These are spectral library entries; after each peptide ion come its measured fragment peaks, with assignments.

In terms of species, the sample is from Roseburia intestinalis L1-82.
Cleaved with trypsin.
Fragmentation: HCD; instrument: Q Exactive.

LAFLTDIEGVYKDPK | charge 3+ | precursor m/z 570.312
119.049 0.019
120.081 0.555 = imm(F)
129.102 0.283 = y1-H2O
130.086 0.058 = y1-NH3
136.076 0.238 = imm(Y)
143.118 0.041
147.113 0.156 = y1
157.133 0.304 = a2
171.113 0.022
173.128 0.020
185.128 0.244 = b2
187.144 0.026 = int. LT-CO
191.118 0.069 = int. AF-CO
193.097 0.025
197.128 0.020 = int. LT-H2O
201.123 0.054
209.128 0.024
215.139 0.049 = int. LT
217.082 0.038 = int. TD
219.113 0.103 = int. AF
221.092 0.038
226.118 0.029
226.155 0.140 = y2-H2O
227.139 0.017 = y2-NH3
233.165 0.219 = int. FL-CO
243.134 0.026 = int. IE
244.129 0.019 = int. KD
244.165 1.000 = y2
261.160 0.103 = int. FL
272.124 0.021
286.140 0.024 = int. EGV
287.175 0.047
292.165 0.062 = int. YK
312.156 0.032 = int. LTD-H2O
315.202 0.028
318.182 0.022
330.166 0.060 = int. LTD
332.197 0.120 = b3
359.192 0.022 = y3
362.208 0.017 = int. FLT
407.192 0.047 = int. YKD
477.234 0.039 = int. FLTD
487.288 0.020 = y4
563.283 0.087
615.299 0.042
632.822 0.039 = y11(2+)
650.351 0.042 = y5
674.315 0.024
689.366 0.017 = y12(2+)
692.324 0.069
805.408 0.055
806.441 0.090 = y7
822.400 0.020
920.435 0.052
929.496 0.024
935.483 0.071 = y8
1003.473 0.020
1021.483 0.155
1048.567 0.023 = y9
1134.568 0.066
1163.597 0.029 = y10
1264.640 0.045 = y11
1281.635 0.081
1352.676 0.031
Confidence: very high

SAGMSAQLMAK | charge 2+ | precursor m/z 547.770
84.045 0.071 = imm(Q-NH3)
84.081 0.249 = imm(K-NH3)
86.097 0.566 = imm(L/I)
87.056 0.130
92.137 0.030
101.071 0.087 = imm(Q)
102.055 0.076
104.053 0.228 = imm(M)
110.072 0.108
113.071 0.177
120.081 0.427
129.066 0.038 = int. AG
129.102 0.331 = y1-H2O
130.086 0.097 = y1-NH3
131.081 1.000 = a2
136.076 0.095
141.102 0.030
143.118 0.051
147.113 0.166 = y1
159.076 0.539 = b2
161.074 0.108 = int. GM-CO
169.097 0.030
171.076 0.043
171.113 0.027
175.119 0.058
183.149 0.042
185.165 0.037
186.087 0.031
186.123 0.069
189.069 0.059 = int. GM
200.103 0.036 = int. AQ
200.139 0.030 = y2-H2O
201.123 0.049 = y2-NH3
204.134 0.028
216.098 0.615 = b3
218.150 0.130 = y2
219.149 0.136
247.144 0.072
258.091 0.031 = int. GMS-H2O
271.140 0.145
276.102 0.028 = int. GMS
287.135 0.085 = int. SAQ
313.187 0.029 = int. AQL
329.128 0.027 = b4-H2O
347.138 0.027 = b4
349.190 0.128 = y3
400.218 0.073 = int. SAQL
462.274 0.109 = y4
498.183 0.025
501.241 0.053
565.239 0.068
571.235 0.035
590.333 0.055 = y5
661.370 0.128 = y6
664.308 0.033
684.319 0.027
714.355 0.034
748.401 0.314 = y7
785.392 0.057
786.381 0.025
849.389 0.027
879.444 0.053 = y8
880.433 0.027
936.462 0.222 = y9
Confidence: very high

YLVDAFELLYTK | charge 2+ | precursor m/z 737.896
119.049 0.041
120.081 0.124 = imm(F)
129.102 0.102 = y1-H2O
130.086 0.061 = y1-NH3
136.076 1.000 = imm(Y)
147.113 0.135 = y1
153.102 0.111
183.113 0.024
185.165 0.052 = int. LV-CO
187.108 0.025 = int. VD-CO
199.180 0.470
201.105 0.162
201.123 0.029
211.108 0.024
213.160 0.023 = int. LV
215.102 0.060 = int. VD
219.113 0.030 = int. AF
227.175 0.717
229.100 0.181
230.150 0.024 = y2-H2O
243.133 0.028 = int. EL
248.160 0.091 = y2
249.159 0.868 = a2
260.197 0.026
277.119 0.049 = int. FE
277.154 0.397 = b2
286.139 0.067 = int. VDA
328.186 0.024 = int. LVD
334.139 0.032 = int. DAF
342.184 0.056
348.155 0.024 = int. AFE
390.202 0.038 = int. FEL
407.265 0.032
408.989 0.028
411.223 0.135 = y3
457.210 0.042
461.238 0.026 = int. AFEL
463.182 0.073 = int. DAFE
478.302 0.033
524.308 0.071 = y4
549.339 0.041
567.305 0.032
567.799 0.114
576.266 0.074
637.391 0.062 = y5
675.334 0.032
678.381 0.039
689.350 0.051
728.327 0.042
766.433 0.049 = y6
788.417 0.024
792.427 0.030
793.410 0.052
875.398 0.047
905.509 0.029
906.494 0.088
913.501 0.055 = y7
984.539 0.063 = y8
1037.536 0.055
1092.649 0.024
1099.566 0.127 = y9
1133.603 0.065
1134.590 0.203
1198.635 0.131 = y10
Confidence: very high

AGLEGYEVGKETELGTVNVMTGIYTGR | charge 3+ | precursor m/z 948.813
197.128 0.124
201.123 0.113 = int. TV
214.118 0.184 = int. VN
215.139 0.073 = int. LE-CO
221.092 0.074 = int. GY
229.118 0.107 = int. EV
232.140 0.104 = y2
242.150 0.197 = b3
243.134 0.095 = int. LE
246.181 0.147
254.150 0.085
300.155 0.102 = int. GLE
315.166 0.092 = int. GKE
326.171 0.136
333.188 0.151 = y3
343.197 0.090 = a4
348.137 0.178
350.134 0.081 = int. EGY
371.192 0.130 = b4
398.240 0.083
416.287 0.101
447.774 0.205
470.309 0.345
496.251 0.329 = y4
503.320 0.079
512.295 0.305
563.282 0.094 = a6
585.830 0.118
590.350 0.143
591.277 0.097 = b6
609.337 0.097 = y5
658.340 0.087
666.356 0.469 = y6
666.428 0.134
720.319 0.122 = b7
767.405 0.596 = y7
795.471 0.396
798.400 0.077
808.895 0.079 = b16-H2O(2+)
809.394 0.093 = b16-H2O(2+)+i
819.388 0.165 = b8
877.466 0.149
894.541 0.214
898.445 1.000 = y8
964.496 0.169
997.513 0.295 = y9
1021.516 0.465
1023.587 0.599
1094.533 0.081 = y10-NH3
1111.556 0.848 = y10
1122.522 0.078
1170.652 0.229
1184.578 0.200
1210.627 0.190 = y11
1271.611 0.177
1301.702 0.125
1311.675 0.084 = y12
1358.641 0.331
1363.639 0.155 = b13
1368.696 0.208 = y13
1370.709 0.253
1388.728 0.072
1476.722 0.099 = b14
1544.740 0.074
Confidence: very high